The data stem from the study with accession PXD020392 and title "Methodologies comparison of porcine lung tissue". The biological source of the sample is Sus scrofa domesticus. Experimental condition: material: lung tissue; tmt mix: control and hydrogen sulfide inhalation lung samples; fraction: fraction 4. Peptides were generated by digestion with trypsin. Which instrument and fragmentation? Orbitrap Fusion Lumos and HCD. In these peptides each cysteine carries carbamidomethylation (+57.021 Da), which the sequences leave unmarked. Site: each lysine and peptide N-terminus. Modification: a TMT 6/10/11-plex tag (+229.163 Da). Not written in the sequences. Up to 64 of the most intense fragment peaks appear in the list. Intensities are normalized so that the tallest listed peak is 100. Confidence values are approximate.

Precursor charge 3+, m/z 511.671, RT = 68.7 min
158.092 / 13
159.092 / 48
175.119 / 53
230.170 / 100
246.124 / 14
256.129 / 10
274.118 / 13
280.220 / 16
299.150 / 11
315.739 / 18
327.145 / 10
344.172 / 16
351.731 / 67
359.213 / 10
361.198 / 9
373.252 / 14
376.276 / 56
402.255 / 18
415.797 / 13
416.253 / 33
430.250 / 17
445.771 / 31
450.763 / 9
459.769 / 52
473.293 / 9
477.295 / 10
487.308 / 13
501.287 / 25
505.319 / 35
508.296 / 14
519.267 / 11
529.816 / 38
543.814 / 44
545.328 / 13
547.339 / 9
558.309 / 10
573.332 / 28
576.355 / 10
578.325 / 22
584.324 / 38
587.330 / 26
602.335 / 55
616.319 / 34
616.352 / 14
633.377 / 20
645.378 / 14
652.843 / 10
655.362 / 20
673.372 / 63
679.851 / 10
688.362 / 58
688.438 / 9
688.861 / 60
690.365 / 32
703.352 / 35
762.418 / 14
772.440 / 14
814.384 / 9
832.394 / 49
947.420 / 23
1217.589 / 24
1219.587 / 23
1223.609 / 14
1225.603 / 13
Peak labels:
376.276 → y1 +K
505.319 → y2 +E
576.355 → y3 +A
373.252 → b3 2+ +KGT
487.308 → y2-H2O
230.170 → intact tag
Peptide candidates:
* KGTIVAEK | 0.90
Molecular formula: C61[13C]12H128N13[15N]3O18; Matched intensity: 14%; Backbone bonds with an ion: 4 of 7; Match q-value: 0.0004; Order not shown by the fragments: K1-T3, I4-V5
Further peaks fit a co-eluting peptide: KDESPASWR, charge 3, m/z 511.95; its peaks: y1 175.119, y2 361.198, y4 519.267, y5 616.319, y6 703.352, y7 832.394, y8 947.420